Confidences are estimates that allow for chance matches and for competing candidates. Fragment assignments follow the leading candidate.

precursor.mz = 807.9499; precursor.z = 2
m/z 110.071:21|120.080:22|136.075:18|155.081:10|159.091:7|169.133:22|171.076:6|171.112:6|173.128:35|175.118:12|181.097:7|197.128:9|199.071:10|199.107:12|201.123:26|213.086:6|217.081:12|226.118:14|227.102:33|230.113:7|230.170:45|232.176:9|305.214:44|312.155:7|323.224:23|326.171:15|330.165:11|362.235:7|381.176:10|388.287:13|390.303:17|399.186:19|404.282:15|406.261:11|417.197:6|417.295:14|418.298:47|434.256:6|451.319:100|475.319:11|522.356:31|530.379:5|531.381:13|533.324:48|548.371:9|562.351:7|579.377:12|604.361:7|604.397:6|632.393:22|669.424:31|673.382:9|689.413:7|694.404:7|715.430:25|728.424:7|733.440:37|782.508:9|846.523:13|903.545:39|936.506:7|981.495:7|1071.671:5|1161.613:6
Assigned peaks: y1 +K[TMTpro] = 451.319, y2 +A = 522.356, y3 +F = 669.424, y4 +L = 782.508, b2 +SL = 201.123, b3 +E = 330.165, b4 +S = 417.197, b3-H2O = 312.155, b4-H2O = 399.186, a2 = 173.128, immonium F = 120.080, whole tag = 305.214
First choice: SLESLDTSLFAK[TMTpro]
Match confidence: 99%
Modifications: a TMTpro tag on K12; Formula: C66[13C]7H120N14[15N]2O24; Calculated monoisotopic mass: 1613.8837 Da; Error: +1.0 ppm; Bond coverage: 7 of 11; Organism: Mus musculus; Precursor neutral mass: 1613.885 Da; Residues whose order the peaks leave open: S1-L2, L5-S8

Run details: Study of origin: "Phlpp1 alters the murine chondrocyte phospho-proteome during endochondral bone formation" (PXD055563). Sample source (organism): Mus musculus. The protein sample was treated with trypsin for digestion. Analysis was carried out on Orbitrap Fusion Lumos.